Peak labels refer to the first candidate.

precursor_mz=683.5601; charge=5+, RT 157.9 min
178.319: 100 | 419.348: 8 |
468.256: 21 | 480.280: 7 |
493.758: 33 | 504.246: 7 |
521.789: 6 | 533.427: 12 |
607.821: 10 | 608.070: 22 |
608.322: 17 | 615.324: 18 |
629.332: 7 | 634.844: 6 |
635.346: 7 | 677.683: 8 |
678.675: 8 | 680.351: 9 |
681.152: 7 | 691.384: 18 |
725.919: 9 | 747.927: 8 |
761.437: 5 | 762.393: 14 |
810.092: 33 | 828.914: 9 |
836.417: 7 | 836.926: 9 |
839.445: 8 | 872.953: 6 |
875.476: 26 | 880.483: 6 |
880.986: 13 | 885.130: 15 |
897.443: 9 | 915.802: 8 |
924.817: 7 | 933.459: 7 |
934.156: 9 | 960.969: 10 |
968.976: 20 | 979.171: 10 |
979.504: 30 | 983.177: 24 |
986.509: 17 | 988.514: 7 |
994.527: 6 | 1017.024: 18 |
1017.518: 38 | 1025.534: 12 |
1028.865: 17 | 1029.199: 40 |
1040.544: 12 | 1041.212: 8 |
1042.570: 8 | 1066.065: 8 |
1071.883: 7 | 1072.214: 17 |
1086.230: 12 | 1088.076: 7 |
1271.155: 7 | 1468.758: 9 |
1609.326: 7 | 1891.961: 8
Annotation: 468.256 is c4 | 480.280 is z4 | 493.758 is b8²⁺ | 615.324 is c5 | 629.332 is y11²⁺ | 634.844 is c11²⁺ | 635.346 is c11²⁺ isotope | 678.675 is z19³⁺ | 691.384 is c12²⁺ | 747.927 is c13²⁺ | 762.393 is c6 | 810.092 is y23³⁺ | 836.417 is y15²⁺ | 836.926 is y15²⁺ isotope | 875.476 is c7 | 880.483 is c16²⁺ | 885.130 is z25³⁺ | 924.817 is c26³⁺ | 933.459 is y17²⁺ | 934.156 is z26³⁺ | 960.969 is z18²⁺ | 968.976 is y18²⁺ | 979.171 is c27³⁺ | 979.504 is c27³⁺ isotope | 983.177 is z27³⁺ | 986.509 is b8 | 988.514 is y27³⁺ | 1017.518 is z19²⁺ | 1028.865 is z28³⁺ | 1029.199 is z28³⁺ isotope | 1040.544 is c29³⁺ | 1071.883 is z29³⁺ | 1072.214 is z29³⁺ isotope | 1086.230 is c30³⁺
Leading candidate: IAEHFFLQPPAILAGHEGLDGLLDEAYLAHR, probability 99%
Modified residues: none
Elemental formula: C158H237N41O44
Theoretical neutral mass: 3412.7568 Da
Matched intensity: 59%
Bonds covered: 17 of 30
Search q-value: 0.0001

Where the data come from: Sample conditions: organism: Homo sapiens; method: Orbitrap Fusion Lumos, trypsin digest, EThcD. Proteolysis: trypsin. Ions fragmented via EThcD.